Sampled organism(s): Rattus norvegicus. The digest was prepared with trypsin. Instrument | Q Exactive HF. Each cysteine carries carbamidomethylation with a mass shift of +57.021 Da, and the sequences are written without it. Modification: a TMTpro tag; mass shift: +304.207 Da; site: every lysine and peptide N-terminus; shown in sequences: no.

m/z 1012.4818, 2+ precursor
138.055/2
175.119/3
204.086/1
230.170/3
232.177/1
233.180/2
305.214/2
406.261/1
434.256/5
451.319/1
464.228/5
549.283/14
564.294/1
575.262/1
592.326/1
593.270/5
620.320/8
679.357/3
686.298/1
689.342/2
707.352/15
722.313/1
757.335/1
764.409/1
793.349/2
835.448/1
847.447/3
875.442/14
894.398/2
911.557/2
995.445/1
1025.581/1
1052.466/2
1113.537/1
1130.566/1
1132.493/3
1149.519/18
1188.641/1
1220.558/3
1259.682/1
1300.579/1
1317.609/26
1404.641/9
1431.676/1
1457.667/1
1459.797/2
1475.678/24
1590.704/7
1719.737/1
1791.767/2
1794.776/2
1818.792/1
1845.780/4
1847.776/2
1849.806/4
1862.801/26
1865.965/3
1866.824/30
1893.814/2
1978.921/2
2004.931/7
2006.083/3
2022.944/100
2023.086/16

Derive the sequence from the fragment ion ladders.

The uncharged mass of the precursor at m/z 1012.4818 (2+) is 2022.949 Da.

y series | from C-terminus | start H2O + H+ (19.018):
y1 175.119: +156.101 = R
y ion 464.228: +289.109 = an unassigned stretch
y ion 593.270: +129.042 = E
y ion 722.313: +129.043 = E
y ion 793.349: +71.036 = A
y ion 894.398: +101.049 = T
y ion 995.445: +101.047 = T
y ion 1052.466: +57.021 = G
y ion 1149.519: +97.053 = P
y ion 1220.558: +71.039 = A
y ion 1317.609: +97.051 = P
y ion 1404.641: +87.032 = S
y ion 1475.678: +71.037 = A
y ion 1590.704: +115.026 = D
Delta mass, final y ion to intact peptide (MH+): 433.25 = E with the terminal +304.21

The b series goes from the N-terminus, and its starting value is a proton (1.007):
b1 434.256: +433.249 = E with the terminal +304.21
b2 549.283: +115.027 = D
b3 620.320: +71.037 = A
b4 707.352: +87.032 = S
b6 875.442: +168.090 = tentatively A + P, order unknown
b ion 1130.566: +255.124 = an unassigned stretch

The steps fix EDASPAPGTTAEE<gap 289.109>R, where a mass stands for residues that they leave open.

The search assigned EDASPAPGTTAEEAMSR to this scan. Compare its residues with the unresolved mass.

AMS weighs 289.110, for the gap of 289.109.
Total: 2022.949 Da calculated, 2022.949 Da from the precursor.

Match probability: 99%
Explained peaks:
- y1, 175.119
- y4, 464.228
- y5, 593.270
- y6, 722.313
- y7, 793.349
- y8, 894.398
- y9, 995.445
- y10, 1052.466
- y11, 1149.519
- y11²⁺, 575.262
- y12, 1220.558
- y13, 1317.609
- y14, 1404.641
- y15, 1475.678
- y16, 1590.704
- b1, 434.256
- b2, 549.283
- b3, 620.320
- b4, 707.352
- b6, 875.442
- b9, 1130.566
- y11-NH3, 1132.493
- y13-NH3, 1300.579
- y15-H2O, 1457.667
- b4-H2O, 689.342
- a1, 406.261
- a3, 592.326
- a4, 679.357
- a6, 847.447
- cleaved tag, 305.214